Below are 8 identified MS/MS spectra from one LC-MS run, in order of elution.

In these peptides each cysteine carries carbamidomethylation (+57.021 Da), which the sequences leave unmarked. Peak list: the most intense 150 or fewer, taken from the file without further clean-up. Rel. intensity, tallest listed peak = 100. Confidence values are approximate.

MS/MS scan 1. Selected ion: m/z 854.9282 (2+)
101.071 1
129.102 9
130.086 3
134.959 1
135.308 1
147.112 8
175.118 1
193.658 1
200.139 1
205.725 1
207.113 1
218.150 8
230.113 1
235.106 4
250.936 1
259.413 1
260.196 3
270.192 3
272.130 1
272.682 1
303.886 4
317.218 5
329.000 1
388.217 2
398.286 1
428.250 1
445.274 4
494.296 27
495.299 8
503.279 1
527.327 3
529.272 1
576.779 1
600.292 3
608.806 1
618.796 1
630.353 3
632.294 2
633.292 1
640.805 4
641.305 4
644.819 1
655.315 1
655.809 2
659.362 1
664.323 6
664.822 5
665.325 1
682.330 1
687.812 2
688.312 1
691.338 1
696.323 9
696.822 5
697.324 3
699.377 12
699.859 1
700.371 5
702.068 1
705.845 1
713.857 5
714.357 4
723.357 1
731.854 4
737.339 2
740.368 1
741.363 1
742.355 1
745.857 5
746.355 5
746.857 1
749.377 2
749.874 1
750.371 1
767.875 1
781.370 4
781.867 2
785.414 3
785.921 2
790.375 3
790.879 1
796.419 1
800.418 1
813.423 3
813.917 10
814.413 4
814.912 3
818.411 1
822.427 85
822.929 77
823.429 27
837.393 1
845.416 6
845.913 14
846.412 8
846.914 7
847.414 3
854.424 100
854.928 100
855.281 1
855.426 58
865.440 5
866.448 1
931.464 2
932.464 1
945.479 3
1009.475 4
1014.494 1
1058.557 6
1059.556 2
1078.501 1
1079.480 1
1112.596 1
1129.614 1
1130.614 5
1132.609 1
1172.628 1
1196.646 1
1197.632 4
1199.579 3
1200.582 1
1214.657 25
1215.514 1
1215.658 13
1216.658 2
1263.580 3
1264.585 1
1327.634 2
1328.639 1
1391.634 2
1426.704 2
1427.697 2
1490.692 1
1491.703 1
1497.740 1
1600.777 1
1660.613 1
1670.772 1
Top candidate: RLKEGDTMM(ox)GQQVAK isolated at M+1 - 95%
Fragment assignments:
y1: 147.112
y2: 218.150
y3: 317.218
y4: 445.274
y6: 630.353
y9: 1009.475
b2: 270.192
b3: 398.286
b4: 527.327
b6: 699.377
b7: 800.418
b8: 931.464
b9: 1078.501
b11: 1263.580
b11^2: 632.294
b12: 1391.634
b12^2: 696.323
b13: 1490.692
b13^2: 745.857
b14^2: 781.370
y1-H2O: 129.102
y1-NH3: 130.086
y2-H2O: 200.139
y4-NH3: 428.250
y9-CH4SO: 945.479
b9-CH4SO: 1014.494
b11-CH4SO: 1199.579
b12-CH4SO: 1327.634
b12-NH3^2: 687.812
b13-CH4SO: 1426.704
b13-NH3^2: 737.339
b14-CH4SO: 1497.740
prec-CH4SO^2: 822.427
prec-H2O^2: 845.416
prec-NH3^2: 845.913
prec^2: 854.424
Imm-Q: 101.071
b12-NH3^2 13C: 688.312
b12^2 13C: 696.822
b12^2 13C2: 697.324
b13^2 13C: 746.355
b13^2 13C2: 746.857
b14^2 13C: 781.867
prec-CH4SO^2 13C: 822.929
prec-CH4SO^2 13C2: 823.429
prec-NH3^2 13C: 846.412
prec-NH3^2 13C2: 846.914
prec-NH3^2 13C3: 847.414
prec^2 13C: 854.928
prec^2 13C2: 855.426
b8 13C: 932.464
b11-CH4SO 13C: 1200.582
b11 13C: 1264.585
b12-CH4SO 13C: 1328.639
b13-CH4SO 13C: 1427.697
b13 13C: 1491.703

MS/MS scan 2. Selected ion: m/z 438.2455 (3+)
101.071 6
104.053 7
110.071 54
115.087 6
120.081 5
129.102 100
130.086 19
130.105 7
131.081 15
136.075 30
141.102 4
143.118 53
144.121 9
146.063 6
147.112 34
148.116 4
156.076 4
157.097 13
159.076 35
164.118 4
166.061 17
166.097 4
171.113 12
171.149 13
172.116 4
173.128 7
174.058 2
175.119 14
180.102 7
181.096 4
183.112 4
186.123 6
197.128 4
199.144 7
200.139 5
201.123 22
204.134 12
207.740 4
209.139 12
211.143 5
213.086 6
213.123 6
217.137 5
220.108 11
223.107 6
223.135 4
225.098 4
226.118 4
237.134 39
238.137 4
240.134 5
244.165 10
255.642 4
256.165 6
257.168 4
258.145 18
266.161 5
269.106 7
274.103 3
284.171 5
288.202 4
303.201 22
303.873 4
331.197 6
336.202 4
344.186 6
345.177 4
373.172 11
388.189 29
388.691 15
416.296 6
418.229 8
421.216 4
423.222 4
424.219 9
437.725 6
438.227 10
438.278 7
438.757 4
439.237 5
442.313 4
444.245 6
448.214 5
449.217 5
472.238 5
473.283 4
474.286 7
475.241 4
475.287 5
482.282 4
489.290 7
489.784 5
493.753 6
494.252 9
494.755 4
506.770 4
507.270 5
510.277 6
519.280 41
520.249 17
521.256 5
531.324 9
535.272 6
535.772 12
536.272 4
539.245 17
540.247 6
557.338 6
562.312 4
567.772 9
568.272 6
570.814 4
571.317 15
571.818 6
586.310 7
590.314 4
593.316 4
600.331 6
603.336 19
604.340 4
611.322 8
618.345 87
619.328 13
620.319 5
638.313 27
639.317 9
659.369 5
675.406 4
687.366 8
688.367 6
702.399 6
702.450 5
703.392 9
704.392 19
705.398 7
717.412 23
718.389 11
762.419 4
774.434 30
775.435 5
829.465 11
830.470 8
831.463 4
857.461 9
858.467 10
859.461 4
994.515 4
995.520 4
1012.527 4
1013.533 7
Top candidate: GRPQATVNWRK - 85%
Fragment assignments:
y1: 147.112
y3: 489.290
y4: 603.336
y5: 702.399
b5: 510.277
b5^2: 255.642
b6: 611.322
y1-H2O: 129.102
y1-NH3: 130.086
y4-NH3: 586.310
y7-NH3: 857.461
b6-H2O: 593.316
a5: 482.282
Imm-Q: 101.071
y1-H2O 13C: 130.105
y1 13C: 148.116
y4 13C: 604.340
y7-NH3 13C: 858.467

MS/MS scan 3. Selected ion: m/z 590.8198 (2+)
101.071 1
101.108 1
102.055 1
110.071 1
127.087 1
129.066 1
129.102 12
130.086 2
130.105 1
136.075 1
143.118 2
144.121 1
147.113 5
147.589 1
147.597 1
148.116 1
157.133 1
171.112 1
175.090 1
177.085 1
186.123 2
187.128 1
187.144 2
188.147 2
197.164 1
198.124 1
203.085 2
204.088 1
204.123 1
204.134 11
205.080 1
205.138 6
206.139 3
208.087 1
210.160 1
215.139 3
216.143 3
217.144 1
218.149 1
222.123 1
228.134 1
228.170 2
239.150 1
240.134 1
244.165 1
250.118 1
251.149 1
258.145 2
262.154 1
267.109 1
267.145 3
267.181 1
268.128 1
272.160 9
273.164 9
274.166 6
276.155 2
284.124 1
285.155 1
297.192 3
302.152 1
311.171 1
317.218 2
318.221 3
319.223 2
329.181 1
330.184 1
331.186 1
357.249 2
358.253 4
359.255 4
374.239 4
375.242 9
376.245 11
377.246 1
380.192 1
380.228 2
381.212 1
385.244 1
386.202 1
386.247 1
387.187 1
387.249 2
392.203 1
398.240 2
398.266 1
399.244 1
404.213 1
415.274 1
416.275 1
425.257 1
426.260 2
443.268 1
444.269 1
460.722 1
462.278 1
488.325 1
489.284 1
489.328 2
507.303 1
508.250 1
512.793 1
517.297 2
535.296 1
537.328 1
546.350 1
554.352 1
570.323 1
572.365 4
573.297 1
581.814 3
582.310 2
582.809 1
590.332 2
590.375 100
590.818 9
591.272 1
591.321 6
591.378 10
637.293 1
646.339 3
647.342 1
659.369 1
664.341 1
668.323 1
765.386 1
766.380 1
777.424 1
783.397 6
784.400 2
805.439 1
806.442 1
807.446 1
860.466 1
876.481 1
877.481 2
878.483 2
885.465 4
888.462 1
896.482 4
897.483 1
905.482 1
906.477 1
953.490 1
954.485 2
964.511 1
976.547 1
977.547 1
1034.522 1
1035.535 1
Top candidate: (fo)-QKLHELQEK - 90%
Fragment assignments:
y1: 147.113
y2: 276.155
y3: 404.213
y4: 517.297
y5: 646.339
y6: 783.397
y6^2: 392.203
y7: 896.482
y8^2: 512.793
b2: 285.155
b3: 398.240
b4: 535.296
b5: 664.341
b6: 777.424
b7: 905.482
b8: 1034.522
y1-H2O: 129.102
y1-NH3: 130.086
y2-H2O: 258.145
y3-H2O: 386.202
y3-NH3: 387.187
y6-H2O: 765.386
b2-H2O: 267.145
b2-NH3: 268.128
b3-H2O: 380.228
b3-NH3: 381.212
b7-NH3: 888.462
a1: 129.066
a4: 507.303
a7: 877.481
prec-H2O^2: 581.814
prec^2: 590.818
int. LHE: 380.192
int. HELQ: 508.250
Imm-Q: 101.071
Imm-K: 101.108
Imm-E: 102.055
Imm-H: 110.071
y1-H2O 13C: 130.105
y1 13C: 148.116
b3 13C: 399.244
prec^2 13C: 591.321
y5 13C: 647.342
y6 13C: 784.400
y7 13C: 897.483

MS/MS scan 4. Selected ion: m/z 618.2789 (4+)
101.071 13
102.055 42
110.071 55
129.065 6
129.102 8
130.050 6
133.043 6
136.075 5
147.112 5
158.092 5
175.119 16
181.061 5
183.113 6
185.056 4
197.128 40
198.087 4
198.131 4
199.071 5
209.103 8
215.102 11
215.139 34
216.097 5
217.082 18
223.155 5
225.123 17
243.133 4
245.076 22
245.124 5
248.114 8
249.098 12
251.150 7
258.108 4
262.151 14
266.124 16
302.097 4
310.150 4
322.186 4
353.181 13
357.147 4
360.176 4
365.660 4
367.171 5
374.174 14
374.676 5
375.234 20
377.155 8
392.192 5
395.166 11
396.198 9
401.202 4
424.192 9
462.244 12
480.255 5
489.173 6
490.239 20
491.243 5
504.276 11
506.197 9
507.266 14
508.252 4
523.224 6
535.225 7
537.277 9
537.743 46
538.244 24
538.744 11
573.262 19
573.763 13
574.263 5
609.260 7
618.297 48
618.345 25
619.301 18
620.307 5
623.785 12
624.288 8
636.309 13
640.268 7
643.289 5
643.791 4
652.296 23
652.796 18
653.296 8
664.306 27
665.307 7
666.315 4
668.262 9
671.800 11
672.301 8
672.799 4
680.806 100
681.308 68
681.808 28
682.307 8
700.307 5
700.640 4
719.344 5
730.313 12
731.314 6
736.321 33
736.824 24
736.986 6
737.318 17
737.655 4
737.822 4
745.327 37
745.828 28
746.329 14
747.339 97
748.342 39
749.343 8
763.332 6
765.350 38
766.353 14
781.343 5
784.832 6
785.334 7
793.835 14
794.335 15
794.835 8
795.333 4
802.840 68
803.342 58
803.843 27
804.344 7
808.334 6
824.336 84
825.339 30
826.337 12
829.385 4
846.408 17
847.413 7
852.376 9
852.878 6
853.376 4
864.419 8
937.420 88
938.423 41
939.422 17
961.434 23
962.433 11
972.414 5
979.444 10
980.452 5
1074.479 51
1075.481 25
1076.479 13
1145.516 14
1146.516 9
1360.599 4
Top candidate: ELQHQEVDEGGTAHLCCELSR isolated at M+2 - 99%
Fragment assignments:
y1: 175.119
y2: 262.151
y3: 375.234
y4: 504.276
y5: 664.306
y6: 824.336
y7: 937.420
y8: 1074.479
y8^2: 537.743
y9: 1145.516
y9^2: 573.262
y10^2: 623.785
y11^2: 652.296
y12: 1360.599
y12^2: 680.806
y13^2: 745.327
y14^2: 802.840
y15^2: 852.376
b2: 243.133
b4: 508.252
b5: 636.309
b6: 765.350
b7: 864.419
b8: 979.444
b19^3: 736.321
y1-NH3: 158.092
y2-NH3: 245.124
y11-H2O^2: 643.289
y12-H2O^2: 671.800
y14-H2O^2: 793.835
y14-NH3^2: 794.335
y17-NH3^2: 972.414
b2-H2O: 225.123
b3-H2O: 353.181
b4-H2O: 490.239
b6-H2O: 747.339
b6-H2O^2: 374.174
b7-H2O: 846.408
b8-H2O: 961.434
a1: 102.055
a2: 215.139
a4: 480.255
int. GGT-H2O: 198.087
int. AH: 209.103
int. VD: 215.102
int. GGT: 216.097
int. DE-CO: 217.082
int. HL-CO: 223.155
int. DE: 245.076
int. HL: 251.150
int. QE: 258.108
int. QH: 266.124
int. DEG: 302.097
int. TAH: 310.150
int. AHL: 322.186
int. GTAH: 367.171
int. HQE-H2O: 377.155
int. HQE: 395.166
int. LQHQ: 507.266
int. QHQE: 523.224
Imm-Q: 101.071
Imm-H: 110.071
Imm-C(cam): 133.043
b6-H2O^2 13C: 374.676
b4-H2O 13C: 491.243
y8^2 13C: 538.244
y8^2 13C2: 538.744
y9^2 13C: 573.763
y9^2 13C2: 574.263
y10^2 13C: 624.288
y11-H2O^2 13C: 643.791
y11^2 13C: 652.796
y11^2 13C2: 653.296
y5 13C: 665.307
y5 13C2: 666.315
y12-H2O^2 13C: 672.301
y12-H2O^2 13C2: 672.799
y12^2 13C: 681.308
y12^2 13C2: 681.808
y12^2 13C3: 682.307
y13^2 13C: 745.828
y13^2 13C2: 746.329
b6-H2O 13C: 748.342
b6-H2O 13C2: 749.343
b6 13C: 766.353
y14-NH3^2 13C: 794.835
y14-NH3^2 13C2: 795.333
y14^2 13C: 803.342
y14^2 13C2: 803.843
y14^2 13C3: 804.344
y6 13C: 825.339
y6 13C2: 826.337
b7-H2O 13C: 847.413
y15^2 13C: 852.878
y15^2 13C2: 853.376
y7 13C: 938.423
y7 13C2: 939.422
b8-H2O 13C: 962.433
b8 13C: 980.452
y8 13C: 1075.481
y8 13C2: 1076.479
y9 13C: 1146.516

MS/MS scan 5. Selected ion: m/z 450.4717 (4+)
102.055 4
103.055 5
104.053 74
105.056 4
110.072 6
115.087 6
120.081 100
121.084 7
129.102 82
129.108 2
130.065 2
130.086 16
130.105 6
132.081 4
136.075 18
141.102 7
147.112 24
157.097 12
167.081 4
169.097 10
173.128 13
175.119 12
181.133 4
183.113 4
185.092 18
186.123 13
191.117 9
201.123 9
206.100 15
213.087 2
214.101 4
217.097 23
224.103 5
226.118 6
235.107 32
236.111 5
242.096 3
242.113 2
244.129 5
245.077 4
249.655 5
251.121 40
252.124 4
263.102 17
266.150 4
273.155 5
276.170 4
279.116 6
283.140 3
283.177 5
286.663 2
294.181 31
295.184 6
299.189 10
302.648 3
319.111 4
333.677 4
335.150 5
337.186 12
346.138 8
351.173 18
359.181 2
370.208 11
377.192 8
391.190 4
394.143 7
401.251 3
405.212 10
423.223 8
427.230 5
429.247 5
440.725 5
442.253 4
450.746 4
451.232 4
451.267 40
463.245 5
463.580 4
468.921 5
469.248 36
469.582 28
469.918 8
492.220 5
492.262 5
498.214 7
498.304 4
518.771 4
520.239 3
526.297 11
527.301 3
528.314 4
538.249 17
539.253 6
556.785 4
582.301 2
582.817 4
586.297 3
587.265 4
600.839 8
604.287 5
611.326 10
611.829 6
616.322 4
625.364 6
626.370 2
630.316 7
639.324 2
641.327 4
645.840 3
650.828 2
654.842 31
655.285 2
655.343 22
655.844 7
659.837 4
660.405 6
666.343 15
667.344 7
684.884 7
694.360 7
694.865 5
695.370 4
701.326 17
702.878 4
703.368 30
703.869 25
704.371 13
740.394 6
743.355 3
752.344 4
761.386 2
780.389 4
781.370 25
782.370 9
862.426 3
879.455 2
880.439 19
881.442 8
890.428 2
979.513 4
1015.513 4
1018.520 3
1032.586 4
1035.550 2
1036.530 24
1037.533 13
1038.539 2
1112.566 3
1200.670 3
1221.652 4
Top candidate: MFDPSGKGVVN(deam)KDEFK - 99%
Fragment assignments:
y1: 147.112
y2: 294.181
y3: 423.223
y4: 538.249
y5: 666.343
y5^2: 333.677
y6: 781.370
y6^2: 391.190
y7: 880.439
y7^2: 440.725
y8: 979.513
y9: 1036.530
y9^2: 518.771
y10^2: 582.817
y11: 1221.652
y11^2: 611.326
y12^2: 654.842
y13^2: 703.368
y13^3: 469.248
b2: 279.116
b3: 394.143
y1-H2O: 129.102
y1-NH3: 130.086
y2-H2O: 276.170
y3-H2O: 405.212
y4-H2O: 520.239
y7-H2O: 862.426
y12-H2O^2: 645.840
y13-H2O^2: 694.360
a2: 251.121
int. GV: 157.097
int. PS-H2O: 167.081
int. PS: 185.092
int. GK: 186.123
int. DP: 213.087
int. PSG-H2O: 224.103
int. FD-CO: 235.107
int. PSG: 242.113
int. N(deam)K: 244.129
int. DE: 245.077
int. FD: 263.102
int. SGK: 273.155
int. PSGK: 370.208
int. PSGKG: 427.230
int. PSGKGV: 526.297
Imm-E: 102.055
Imm-M: 104.053
Imm-F: 120.081
Imm-M 13C: 105.056
Imm-F 13C: 121.084
int. FD-CO 13C: 236.111
a2 13C: 252.124
y2 13C: 295.184
y13^3 13C: 469.582
y13^3 13C2: 469.918
int. PSGKGV 13C: 527.301
y4 13C: 539.253
y11^2 13C: 611.829
y12^2 13C: 655.343
y12^2 13C2: 655.844
y5 13C: 667.344
y13-H2O^2 13C: 694.865
y13-H2O^2 13C2: 695.370
y13^2 13C: 703.869
y13^2 13C2: 704.371
y6 13C: 782.370
y7 13C: 881.442
y9 13C: 1037.533
y9 13C2: 1038.539

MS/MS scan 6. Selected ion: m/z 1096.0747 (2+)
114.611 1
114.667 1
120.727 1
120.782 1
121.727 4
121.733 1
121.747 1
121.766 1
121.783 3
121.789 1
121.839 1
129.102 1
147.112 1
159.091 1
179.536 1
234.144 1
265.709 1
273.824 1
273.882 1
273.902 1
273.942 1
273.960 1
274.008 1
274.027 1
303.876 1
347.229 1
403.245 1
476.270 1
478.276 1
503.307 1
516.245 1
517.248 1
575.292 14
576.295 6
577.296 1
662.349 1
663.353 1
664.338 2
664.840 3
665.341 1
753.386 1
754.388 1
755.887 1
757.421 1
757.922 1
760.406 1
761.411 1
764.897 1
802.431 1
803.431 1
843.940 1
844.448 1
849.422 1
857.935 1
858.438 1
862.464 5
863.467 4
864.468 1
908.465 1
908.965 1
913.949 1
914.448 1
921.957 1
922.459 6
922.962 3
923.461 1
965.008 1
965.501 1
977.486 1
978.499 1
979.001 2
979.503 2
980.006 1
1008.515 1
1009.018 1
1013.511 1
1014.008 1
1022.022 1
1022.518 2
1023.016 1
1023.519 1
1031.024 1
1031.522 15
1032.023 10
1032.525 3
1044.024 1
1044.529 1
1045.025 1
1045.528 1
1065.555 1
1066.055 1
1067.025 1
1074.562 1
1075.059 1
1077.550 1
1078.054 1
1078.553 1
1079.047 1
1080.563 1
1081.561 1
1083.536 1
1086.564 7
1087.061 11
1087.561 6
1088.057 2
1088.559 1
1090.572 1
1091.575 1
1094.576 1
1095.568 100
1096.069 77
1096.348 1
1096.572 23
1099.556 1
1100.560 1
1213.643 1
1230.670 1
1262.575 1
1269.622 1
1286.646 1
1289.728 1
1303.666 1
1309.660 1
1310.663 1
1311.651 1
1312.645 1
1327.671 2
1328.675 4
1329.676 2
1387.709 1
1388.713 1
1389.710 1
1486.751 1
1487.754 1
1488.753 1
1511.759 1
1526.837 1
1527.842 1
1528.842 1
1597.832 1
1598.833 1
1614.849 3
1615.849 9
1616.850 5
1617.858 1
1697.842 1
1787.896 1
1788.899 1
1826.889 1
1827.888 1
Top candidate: FVRGDARPAEIDSLWEISK isolated at M+2 - 99%
Fragment assignments:
y1: 147.112
y2: 234.144
y3: 347.229
y4: 476.270
y5: 662.349
y7: 862.464
y8: 977.486
y9: 1090.572
y12: 1387.709
y14: 1614.849
b3: 403.245
b5: 575.292
b7: 802.431
b10: 1099.556
b12: 1327.671
b12^2: 664.338
b16^2: 921.957
b17^2: 978.499
b18^2: 1022.022
y1-H2O: 129.102
y6-H2O: 757.421
y7-H2O: 844.448
b12-H2O: 1309.660
b14-NH3^2: 755.887
b18-NH3^2: 1013.511
prec-NH3^2: 1086.564
int. SLWE: 516.245
Imm-W: 159.091
int. SLWE 13C: 517.248
b5 13C: 576.295
b5 13C2: 577.296
y5 13C: 663.353
b12^2 13C: 664.840
b12^2 13C2: 665.341
b7 13C: 803.431
y7 13C: 863.467
y7 13C2: 864.468
b16^2 13C: 922.459
b16^2 13C2: 922.962
b16^2 13C3: 923.461
b17^2 13C: 979.001
b17^2 13C2: 979.503
b17^2 13C3: 980.006
b18-NH3^2 13C: 1014.008
b18^2 13C: 1022.518
b18^2 13C2: 1023.016
b18^2 13C3: 1023.519
prec-NH3^2 13C: 1087.061
prec-NH3^2 13C2: 1087.561
prec-NH3^2 13C3: 1088.057
y9 13C: 1091.575
b10 13C: 1100.560
b12-H2O 13C: 1310.663
b12 13C: 1328.675
b12 13C2: 1329.676
y12 13C: 1388.713
y12 13C2: 1389.710
y14 13C: 1615.849
y14 13C2: 1616.850
y14 13C3: 1617.858

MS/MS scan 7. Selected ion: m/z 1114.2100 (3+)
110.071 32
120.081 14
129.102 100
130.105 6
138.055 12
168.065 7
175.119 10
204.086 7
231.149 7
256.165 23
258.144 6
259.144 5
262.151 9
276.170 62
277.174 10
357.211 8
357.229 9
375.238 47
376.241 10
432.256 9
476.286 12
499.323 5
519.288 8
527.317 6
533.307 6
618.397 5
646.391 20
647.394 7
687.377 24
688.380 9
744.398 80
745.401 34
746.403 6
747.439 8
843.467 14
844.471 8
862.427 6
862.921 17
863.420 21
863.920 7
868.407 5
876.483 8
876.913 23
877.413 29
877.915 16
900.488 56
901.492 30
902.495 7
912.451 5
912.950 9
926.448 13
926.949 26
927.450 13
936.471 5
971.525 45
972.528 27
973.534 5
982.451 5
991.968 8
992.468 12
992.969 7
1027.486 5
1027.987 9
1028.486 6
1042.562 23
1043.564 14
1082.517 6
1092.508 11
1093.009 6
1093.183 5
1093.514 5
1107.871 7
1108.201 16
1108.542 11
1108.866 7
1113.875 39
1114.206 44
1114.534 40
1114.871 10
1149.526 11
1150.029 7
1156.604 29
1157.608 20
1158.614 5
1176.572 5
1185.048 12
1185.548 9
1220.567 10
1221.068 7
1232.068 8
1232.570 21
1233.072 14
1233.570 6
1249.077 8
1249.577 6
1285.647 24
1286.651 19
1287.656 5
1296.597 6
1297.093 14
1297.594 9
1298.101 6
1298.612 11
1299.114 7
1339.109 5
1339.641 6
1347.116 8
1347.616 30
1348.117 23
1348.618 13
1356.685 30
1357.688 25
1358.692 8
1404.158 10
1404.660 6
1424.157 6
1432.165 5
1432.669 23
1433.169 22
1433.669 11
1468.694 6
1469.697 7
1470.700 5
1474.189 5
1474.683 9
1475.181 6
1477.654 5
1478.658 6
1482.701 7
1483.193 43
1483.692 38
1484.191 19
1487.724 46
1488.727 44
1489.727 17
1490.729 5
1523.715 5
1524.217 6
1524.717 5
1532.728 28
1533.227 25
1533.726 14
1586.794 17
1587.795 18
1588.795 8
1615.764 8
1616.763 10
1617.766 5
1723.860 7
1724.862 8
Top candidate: FKVTGLTEGNEYEFHVMAENAAGVGPASGISR isolated at M+2 - 95%
Fragment assignments:
y1: 175.119
y2: 262.151
y4: 432.256
y5: 519.288
y7: 687.377
y8: 744.398
y9: 843.467
y10: 900.488
y11: 971.525
y12: 1042.562
y13: 1156.604
y14: 1285.647
y15: 1356.685
y16: 1487.724
y17: 1586.794
y18: 1723.860
y18^2: 862.427
y24^2: 1232.068
y25^2: 1296.597
y26^2: 1347.116
y28^2: 1432.165
b2: 276.170
b3: 375.238
b4: 476.286
b5: 533.307
b6: 646.391
b7: 747.439
b8: 876.483
b12: 1339.641
b13: 1468.694
b14: 1615.764
b15^2: 876.913
b16^2: 926.448
b17^2: 991.968
b18^2: 1027.486
b29^2: 1482.701
y30-NH3^2: 1523.715
b2-NH3: 259.144
b3-H2O: 357.229
b15-NH3^2: 868.407
b29-NH3^2: 1474.189
a6: 618.397
prec-NH3^3: 1107.871
int. VTG: 258.144
Imm-H: 110.071
Imm-F: 120.081
b2 13C: 277.174
b3 13C: 376.241
b6 13C: 647.394
y7 13C: 688.380
y8 13C: 745.401
y8 13C2: 746.403
y9 13C: 844.471
y18^2 13C: 862.921
y18^2 13C2: 863.420
y18^2 13C3: 863.920
b15^2 13C: 877.413
b15^2 13C2: 877.915
y10 13C: 901.492
y10 13C2: 902.495
b16^2 13C: 926.949
b16^2 13C2: 927.450
y11 13C: 972.528
y11 13C2: 973.534
b17^2 13C: 992.468
b17^2 13C2: 992.969
b18^2 13C: 1027.987
b18^2 13C2: 1028.486
y12 13C: 1043.564
prec-NH3^3 13C: 1108.201
prec-NH3^3 13C2: 1108.542
y13 13C: 1157.608
y13 13C2: 1158.614
y24^2 13C: 1232.570
y24^2 13C2: 1233.072
y24^2 13C3: 1233.570
y14 13C: 1286.651
y14 13C2: 1287.656
y25^2 13C: 1297.093
y25^2 13C2: 1297.594
y25^2 13C3: 1298.101
y26^2 13C: 1347.616
y26^2 13C2: 1348.117
y26^2 13C3: 1348.618
y15 13C: 1357.688
y15 13C2: 1358.692
y28^2 13C: 1432.669
y28^2 13C2: 1433.169
y28^2 13C3: 1433.669
b13 13C: 1469.697
b13 13C2: 1470.700
b29-NH3^2 13C: 1474.683
b29-NH3^2 13C2: 1475.181
b29^2 13C: 1483.193
b29^2 13C2: 1483.692
b29^2 13C3: 1484.191
y16 13C: 1488.727
y16 13C2: 1489.727
y16 13C3: 1490.729
y30-NH3^2 13C: 1524.217
y30-NH3^2 13C2: 1524.717
y17 13C: 1587.795
y17 13C2: 1588.795
b14 13C: 1616.763
b14 13C2: 1617.766
y18 13C: 1724.862

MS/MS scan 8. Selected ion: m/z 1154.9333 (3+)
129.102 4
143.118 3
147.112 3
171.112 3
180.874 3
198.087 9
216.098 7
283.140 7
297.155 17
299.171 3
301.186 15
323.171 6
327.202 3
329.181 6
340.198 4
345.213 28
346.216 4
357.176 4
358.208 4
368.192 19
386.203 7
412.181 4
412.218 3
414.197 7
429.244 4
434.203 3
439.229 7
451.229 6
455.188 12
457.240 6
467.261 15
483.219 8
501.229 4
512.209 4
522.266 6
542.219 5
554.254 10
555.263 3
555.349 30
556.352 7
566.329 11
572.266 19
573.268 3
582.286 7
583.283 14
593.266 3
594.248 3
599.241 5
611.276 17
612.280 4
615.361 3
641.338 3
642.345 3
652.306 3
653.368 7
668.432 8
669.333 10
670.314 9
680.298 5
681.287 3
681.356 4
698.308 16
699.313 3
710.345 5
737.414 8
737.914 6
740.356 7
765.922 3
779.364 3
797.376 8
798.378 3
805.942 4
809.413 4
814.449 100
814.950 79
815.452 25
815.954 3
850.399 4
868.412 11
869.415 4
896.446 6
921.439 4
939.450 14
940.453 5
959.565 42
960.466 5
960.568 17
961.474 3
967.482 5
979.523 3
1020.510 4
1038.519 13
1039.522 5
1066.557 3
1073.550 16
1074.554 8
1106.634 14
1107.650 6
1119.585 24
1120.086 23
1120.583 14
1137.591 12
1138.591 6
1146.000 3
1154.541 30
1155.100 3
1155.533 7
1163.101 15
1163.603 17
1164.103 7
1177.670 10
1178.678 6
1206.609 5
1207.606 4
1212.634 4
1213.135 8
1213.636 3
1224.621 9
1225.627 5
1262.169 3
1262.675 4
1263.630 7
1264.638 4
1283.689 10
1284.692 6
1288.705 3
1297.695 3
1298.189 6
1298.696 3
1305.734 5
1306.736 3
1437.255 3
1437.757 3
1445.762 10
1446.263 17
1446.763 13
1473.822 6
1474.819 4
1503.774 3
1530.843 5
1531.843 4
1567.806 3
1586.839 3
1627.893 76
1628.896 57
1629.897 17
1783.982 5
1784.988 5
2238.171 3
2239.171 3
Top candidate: ASGLGADPAQAVVSPGQGDGVPGPAQAFPGHLPLPTK isolated at M+1 - 99%
Fragment assignments:
y1: 147.112
y3: 345.213
y5: 555.349
y6: 668.432
y9: 959.565
y10: 1106.634
y11: 1177.670
y12: 1305.734
y12^2: 653.368
y14: 1473.822
y14^2: 737.414
y15: 1530.843
y15^2: 765.922
y16: 1627.893
y16^2: 814.449
y18: 1783.982
y23: 2238.171
y23^2: 1119.585
y24^2: 1163.101
y25^2: 1212.634
y26^2: 1262.169
y27^2: 1297.695
y30^2: 1445.762
b3: 216.098
b4: 329.181
b5: 386.203
b6: 457.240
b7: 572.266
b9: 740.356
b10: 868.412
b11: 939.450
b12: 1038.519
b13: 1137.591
b14: 1224.621
y1-H2O: 129.102
y3-H2O: 327.202
y12-NH3: 1288.705
y16-NH3^2: 805.942
y30-NH3^2: 1437.255
b3-H2O: 198.087
b5-H2O: 368.192
b6-H2O: 439.229
b7-H2O: 554.254
b10-H2O: 850.399
b11-H2O: 921.439
b12-H2O: 1020.510
b14-H2O: 1206.609
a4: 301.186
a5: 358.208
a6: 429.244
int. GL-CO: 143.118
int. GL: 171.112
int. PGQ: 283.140
int. PAQ: 297.155
int. QAV: 299.171
int. PGPA: 323.171
int. LGAD: 357.176
int. DPAQ: 412.181
int. PGPAQ: 451.229
int. PGQGD: 455.188
int. PAQAV: 467.261
int. PGQGDG: 512.209
int. PGPAQA: 522.266
int. PAQAVV: 566.329
int. PGHLPL: 615.361
y3 13C: 346.216
y5 13C: 556.352
b7 13C: 573.268
y14^2 13C: 737.914
y16^2 13C: 814.950
y16^2 13C2: 815.452
y16^2 13C3: 815.954
b10 13C: 869.415
b11 13C: 940.453
y9 13C: 960.568
b12 13C: 1039.522
y23^2 13C: 1120.086
y23^2 13C2: 1120.583
b13 13C: 1138.591
y24^2 13C: 1163.603
y24^2 13C2: 1164.103
y11 13C: 1178.678
b14-H2O 13C: 1207.606
y25^2 13C: 1213.135
y25^2 13C2: 1213.636
b14 13C: 1225.627
y26^2 13C: 1262.675
y27^2 13C: 1298.189
y27^2 13C2: 1298.696
y12 13C: 1306.736
y30-NH3^2 13C: 1437.757
y30^2 13C: 1446.263
y30^2 13C2: 1446.763
y14 13C: 1474.819
y15 13C: 1531.843
y16 13C: 1628.896
y16 13C2: 1629.897
y18 13C: 1784.988
y23 13C: 2239.171

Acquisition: Material from Homo sapiens was analysed. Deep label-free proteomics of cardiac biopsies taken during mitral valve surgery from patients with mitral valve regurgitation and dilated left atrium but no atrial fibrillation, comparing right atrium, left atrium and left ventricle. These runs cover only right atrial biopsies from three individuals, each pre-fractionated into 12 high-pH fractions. Experimental condition: material: right atrium biopsy; clinical group: mitral valve regurgitation; fraction: 3. Enzyme: trypsin. Precursors were fragmented using HCD; instrument: Q Exactive.